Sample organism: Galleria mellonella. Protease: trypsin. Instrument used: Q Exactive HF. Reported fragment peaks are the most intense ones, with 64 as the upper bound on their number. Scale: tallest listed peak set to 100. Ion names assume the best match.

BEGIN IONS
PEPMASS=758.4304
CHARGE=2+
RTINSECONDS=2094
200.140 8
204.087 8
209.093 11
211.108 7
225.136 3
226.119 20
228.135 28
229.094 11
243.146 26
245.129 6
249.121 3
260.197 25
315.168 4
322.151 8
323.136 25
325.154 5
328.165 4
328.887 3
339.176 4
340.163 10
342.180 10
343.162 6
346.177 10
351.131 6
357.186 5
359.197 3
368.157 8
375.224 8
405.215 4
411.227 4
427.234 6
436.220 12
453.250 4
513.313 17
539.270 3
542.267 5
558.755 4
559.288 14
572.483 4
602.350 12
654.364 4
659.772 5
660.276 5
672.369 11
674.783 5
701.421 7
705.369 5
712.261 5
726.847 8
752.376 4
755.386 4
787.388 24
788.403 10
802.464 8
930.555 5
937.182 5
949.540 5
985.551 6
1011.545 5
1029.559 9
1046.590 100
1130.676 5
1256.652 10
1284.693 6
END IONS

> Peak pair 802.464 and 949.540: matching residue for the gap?
A gap of 147.076 fits phenylalanine (F), residue mass 147.068.

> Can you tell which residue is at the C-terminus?
Lysine, i.e. K.

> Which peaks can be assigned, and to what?
y2+ = 260.197; y3+ = 375.224; y5+ = 602.350; y6+ = 701.421; y7+ = 802.464; y8+ = 949.540; y9+ = 1046.590; b2+ = 228.135; b3+ = 342.180; b11+ = 1256.652; y9-NH3+ = 1029.559; b2-NH3+ = 211.108; b3-NH3+ = 325.154; b4-NH3+ = 453.250; a2+ = 200.140; internal-NN = 229.094; internal-NK = 243.146; internal-PF = 245.129; internal-TVN = 315.168; internal-PFT-H2O = 328.165; internal-NID = 343.162; internal-PFT = 346.177; internal-NNK = 357.186; internal-PFTVN = 559.288; internal-PFTVNI = 672.369

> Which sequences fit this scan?
LNNKPFTVNIDIK (0.99)

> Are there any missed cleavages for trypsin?
There are none.

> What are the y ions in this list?
y2, y3, y5, y6, y7, y8 and y9.